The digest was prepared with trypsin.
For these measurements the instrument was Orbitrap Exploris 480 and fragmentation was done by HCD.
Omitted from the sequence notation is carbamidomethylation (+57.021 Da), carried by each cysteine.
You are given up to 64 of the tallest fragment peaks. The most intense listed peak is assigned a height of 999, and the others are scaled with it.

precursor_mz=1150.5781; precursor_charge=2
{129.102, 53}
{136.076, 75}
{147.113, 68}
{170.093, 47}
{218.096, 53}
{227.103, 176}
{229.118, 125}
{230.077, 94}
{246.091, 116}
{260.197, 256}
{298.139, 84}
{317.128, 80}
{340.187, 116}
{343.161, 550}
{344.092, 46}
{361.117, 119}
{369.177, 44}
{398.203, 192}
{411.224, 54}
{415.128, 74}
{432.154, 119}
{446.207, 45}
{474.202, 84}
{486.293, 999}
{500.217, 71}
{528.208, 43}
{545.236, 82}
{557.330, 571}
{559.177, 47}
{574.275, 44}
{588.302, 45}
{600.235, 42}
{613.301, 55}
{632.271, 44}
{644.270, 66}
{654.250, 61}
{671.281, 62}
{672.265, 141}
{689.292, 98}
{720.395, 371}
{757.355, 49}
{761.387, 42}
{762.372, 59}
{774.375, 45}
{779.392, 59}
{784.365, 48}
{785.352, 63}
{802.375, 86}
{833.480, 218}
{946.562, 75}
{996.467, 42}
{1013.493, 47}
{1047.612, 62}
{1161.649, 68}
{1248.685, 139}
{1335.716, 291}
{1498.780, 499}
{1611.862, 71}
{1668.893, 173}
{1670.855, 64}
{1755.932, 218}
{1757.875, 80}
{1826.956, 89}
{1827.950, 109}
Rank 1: LDNMASGIYSSNTLLYAPEIK
Reliability: 0.99
Alternatives: n/a
Backbone bonds with an ion: 18 of 20; Residues whose order the peaks leave open: L1-D2, P18-E19
Annotated peaks:
y1-H2O+: 129.10
imm. Y: 136.08
y1+: 147.11
internal NM-CO: 218.10
internal PE: 227.10
b2+: 229.12
internal DN: 230.08
internal NM: 246.09
y2+: 260.20
internal APE: 298.14
internal NMA: 317.13
internal PEI: 340.19
b3+: 343.16
internal DNM: 361.12
internal APEI: 411.22
internal DNMA: 432.15
a4+: 446.21
b4+: 474.20
y4+: 486.29
b5-NH3+: 528.21
b5+: 545.24
y5+: 557.33
b6+: 632.27
b7-H2O+: 671.28
b7-NH3+: 672.27
b7+: 689.29
y6+: 720.40
b8-H2O+: 784.37
b8-NH3+: 785.35
b8+: 802.38
y7+: 833.48
y8+: 946.56
y9+: 1047.61
y10+: 1161.65
y11+: 1248.69
y12+: 1335.72
y13+: 1498.78
y14+: 1611.86
y15+: 1668.89
y16+: 1755.93
y17+: 1826.96
y17+ M+1: 1827.95